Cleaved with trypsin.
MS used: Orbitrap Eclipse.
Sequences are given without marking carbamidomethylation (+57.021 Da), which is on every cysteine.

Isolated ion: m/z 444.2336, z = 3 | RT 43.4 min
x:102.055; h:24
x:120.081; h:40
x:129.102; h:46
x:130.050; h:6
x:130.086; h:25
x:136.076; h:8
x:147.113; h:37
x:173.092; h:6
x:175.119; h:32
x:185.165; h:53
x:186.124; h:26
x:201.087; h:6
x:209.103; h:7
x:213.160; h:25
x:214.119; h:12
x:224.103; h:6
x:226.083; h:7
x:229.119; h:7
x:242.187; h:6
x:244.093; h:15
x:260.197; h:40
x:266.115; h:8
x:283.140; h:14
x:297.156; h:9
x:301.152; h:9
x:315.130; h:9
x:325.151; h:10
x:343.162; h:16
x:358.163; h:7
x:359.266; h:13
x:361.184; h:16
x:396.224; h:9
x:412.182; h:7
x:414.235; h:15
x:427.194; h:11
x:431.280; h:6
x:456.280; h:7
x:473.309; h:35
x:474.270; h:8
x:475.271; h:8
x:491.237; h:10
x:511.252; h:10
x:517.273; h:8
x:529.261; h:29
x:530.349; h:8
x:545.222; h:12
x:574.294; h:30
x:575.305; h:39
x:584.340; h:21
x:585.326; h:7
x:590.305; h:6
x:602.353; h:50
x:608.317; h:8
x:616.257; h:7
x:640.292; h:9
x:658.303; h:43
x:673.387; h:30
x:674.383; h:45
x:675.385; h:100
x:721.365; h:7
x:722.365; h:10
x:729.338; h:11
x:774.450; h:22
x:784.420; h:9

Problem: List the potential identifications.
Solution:
#1 DGKIDEAENVLK - 0.99

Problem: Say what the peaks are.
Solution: 102.055 immonium E, 129.102 y1-H2O+, 130.086 y1-NH3+, 147.113 y1+, 242.187 y2-H2O+, 260.197 y2+, 283.140 b3-H2O+, 301.152 b3+, 315.130 int. AEN, 325.151 int. ENV-H2O, 343.162 int. ENV, 358.163 int. IDE, 359.266 y3+, 396.224 b4-H2O+, 414.235 b4+, 456.280 y4-NH3+, 473.309 y4+, 511.252 b5-H2O+, 529.261 b5+, 584.340 y5-H2O+, 585.326 y5-NH3+, 602.353 y5+, 640.292 b6-H2O+, 658.303 b6+, 673.387 y6+, 729.338 b7+, 784.420 y7-H2O+

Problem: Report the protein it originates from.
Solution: Uncharacterized protein (KIW84_063868, A0A9D4WB09, Pisum sativum), residues 348 to 359 (not unique: other genes encoding it, 1).

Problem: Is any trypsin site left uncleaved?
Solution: 1, on the C-terminal side of K3.

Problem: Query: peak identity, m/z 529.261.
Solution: The peak at m/z 529.261 is the ion b5+, which here means the first 5 residues (DGKID), charge 1+.